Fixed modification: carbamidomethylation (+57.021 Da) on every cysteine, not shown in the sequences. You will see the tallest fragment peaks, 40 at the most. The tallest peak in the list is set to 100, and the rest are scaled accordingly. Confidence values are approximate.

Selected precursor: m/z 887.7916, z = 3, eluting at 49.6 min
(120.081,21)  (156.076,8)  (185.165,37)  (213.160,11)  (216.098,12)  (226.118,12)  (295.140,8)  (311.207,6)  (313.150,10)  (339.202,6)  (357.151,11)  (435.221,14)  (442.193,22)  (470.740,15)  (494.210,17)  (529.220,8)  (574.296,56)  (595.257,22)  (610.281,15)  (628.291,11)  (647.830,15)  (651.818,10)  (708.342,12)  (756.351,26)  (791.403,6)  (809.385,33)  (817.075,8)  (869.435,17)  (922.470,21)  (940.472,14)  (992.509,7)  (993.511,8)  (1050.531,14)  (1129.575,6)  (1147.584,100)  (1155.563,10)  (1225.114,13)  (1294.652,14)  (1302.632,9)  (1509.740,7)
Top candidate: VIPSQESVQLASQFPGAITLTHSGGH
Match confidence: 99%
Modified residues: none; Chemical formula: C117H185N33O38; Monoisotopic mass: 2660.3558 Da; Mass error: -1.1 ppm; Bond coverage: 13 of 25; Precursor neutral mass: 2660.353 Da
Ions assigned:
(120.081,21)(Imm-F)  (156.076,8)(y1)  (185.165,37)(a2)  (213.160,11)(b2)  (216.098,12)(int SQ)  (226.118,12)(int PGA)  (295.140,8)(int PSQ-H2O)  (311.207,6)(?)  (313.150,10)(int PSQ)  (339.202,6)(int PGAI)  (357.151,11)(y4)  (435.221,14)(?)  (442.193,22)(int PSQE)  (470.740,15)(?)  (494.210,17)(y5)  (529.220,8)(int PSQES)  (574.296,56)(y12²⁺)  (595.257,22)(y6)  (610.281,15)(?)  (628.291,11)(int PSQESV)  (647.830,15)(y13²⁺)  (651.818,10)(?)  (708.342,12)(y7)  (756.351,26)(?)  (791.403,6)(?)  (809.385,33)(y8)  (817.075,8)(y24³⁺)  (869.435,17)(?)  (922.470,21)(y9)  (940.472,14)(?)  (992.509,7)(?)  (993.511,8)(y10)  (1050.531,14)(y11)  (1129.575,6)(y12-H2O)  (1147.584,100)(y12)  (1155.563,10)(?)  (1225.114,13)(y24²⁺)  (1294.652,14)(y13)  (1302.632,9)(?)  (1509.740,7)(y15)

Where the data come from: Sample source (organism): Homo sapiens. Fragmented by HCD.